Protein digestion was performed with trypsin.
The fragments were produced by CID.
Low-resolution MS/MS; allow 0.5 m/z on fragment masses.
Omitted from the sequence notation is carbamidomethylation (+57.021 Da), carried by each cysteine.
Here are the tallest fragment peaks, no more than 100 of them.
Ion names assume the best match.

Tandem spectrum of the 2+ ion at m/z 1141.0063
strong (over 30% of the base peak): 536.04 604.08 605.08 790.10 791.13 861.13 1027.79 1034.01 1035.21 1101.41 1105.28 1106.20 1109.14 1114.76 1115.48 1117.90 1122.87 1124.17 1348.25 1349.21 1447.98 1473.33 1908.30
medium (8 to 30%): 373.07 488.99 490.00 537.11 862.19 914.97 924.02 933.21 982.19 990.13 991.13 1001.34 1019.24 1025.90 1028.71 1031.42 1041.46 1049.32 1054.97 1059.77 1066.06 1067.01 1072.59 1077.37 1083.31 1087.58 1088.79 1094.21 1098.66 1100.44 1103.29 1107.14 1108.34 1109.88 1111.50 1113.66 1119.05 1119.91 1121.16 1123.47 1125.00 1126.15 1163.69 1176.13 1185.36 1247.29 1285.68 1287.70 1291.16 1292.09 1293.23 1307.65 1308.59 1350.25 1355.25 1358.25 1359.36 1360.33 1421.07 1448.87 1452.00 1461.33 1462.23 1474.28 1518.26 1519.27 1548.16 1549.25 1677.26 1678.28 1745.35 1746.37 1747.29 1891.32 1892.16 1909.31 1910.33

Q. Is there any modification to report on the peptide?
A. Yes (oxidation on M3).

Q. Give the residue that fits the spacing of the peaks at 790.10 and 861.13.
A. With a residue mass of 71.04, alanine (A) matches the gap of 71.03.

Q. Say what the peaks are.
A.
790.10  y6+
861.13  y7+
1105.28  y9+
1348.25  y11+
1461.33  y12+
1027.79  y17++
933.21  b8+
1176.13  b10+
1473.33  b13-H2O+
488.99  b4+ or y4+
604.08  y5+ or b5+
990.13  y8+ or b9+
1291.16  b11+ or y10+
1677.26  b14+ or y14+
791.13  y6+ isotope
862.19  y7+ isotope
1106.20  y9+ isotope
1349.21  y11+ isotope
1462.23  y12+ isotope
1474.28  b13-H2O+ isotope

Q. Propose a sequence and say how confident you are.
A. LLM(ox)DDESLGWDEAWDVTNR
Probability: 0.99

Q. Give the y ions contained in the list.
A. y6, y7, y9, y11, y12 and y17.